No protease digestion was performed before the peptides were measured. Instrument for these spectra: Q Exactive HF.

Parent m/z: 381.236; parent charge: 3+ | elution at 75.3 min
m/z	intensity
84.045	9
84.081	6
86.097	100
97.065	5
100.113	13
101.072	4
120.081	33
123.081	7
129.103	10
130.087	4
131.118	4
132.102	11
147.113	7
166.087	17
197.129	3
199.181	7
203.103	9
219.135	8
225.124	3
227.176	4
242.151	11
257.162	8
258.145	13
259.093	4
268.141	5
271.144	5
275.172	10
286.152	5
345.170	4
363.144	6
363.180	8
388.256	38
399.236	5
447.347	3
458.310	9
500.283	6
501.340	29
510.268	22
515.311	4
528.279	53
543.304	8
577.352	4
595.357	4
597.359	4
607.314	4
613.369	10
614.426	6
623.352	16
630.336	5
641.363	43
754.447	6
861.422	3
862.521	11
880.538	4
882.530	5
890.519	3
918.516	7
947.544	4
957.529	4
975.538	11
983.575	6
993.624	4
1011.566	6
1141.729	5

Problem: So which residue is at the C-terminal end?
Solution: The residue is lysine (K).

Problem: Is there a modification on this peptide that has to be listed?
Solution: Nope.

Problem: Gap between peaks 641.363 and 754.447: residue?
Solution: The gap amounts to 113.084; the matching residue is leucine or isoleucine (L/I) at residue mass 113.084.

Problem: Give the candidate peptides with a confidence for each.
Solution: ERLELLLQK (confidence 99%)

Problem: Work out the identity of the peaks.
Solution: [(147.113, "y1"), (275.172, "y2"), (388.256, "y3"), (501.340, "y4"), (614.426, "y5"), (286.152, "b2"), (399.236, "b3"), (528.279, "b4"), (641.363, "b5"), (754.447, "b6"), (129.103, "y1-H2O"), (130.087, "y1-NH3"), (257.162, "y2-H2O"), (258.145, "y2-NH3"), (268.141, "b2-H2O"), (510.268, "b4-H2O"), (623.352, "b5-H2O"), (500.283, "a4"), (613.369, "a5"), (199.181, "int(LL-CO)"), (227.176, "int(LL)"), (242.151, "int(LQ)"), (84.045, "imm. E-H2O"), (84.081, "imm. K-NH3"), (86.097, "imm. L/I"), (101.072, "imm. Q")]

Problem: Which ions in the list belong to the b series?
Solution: b2, b3, b4, b5 and b6.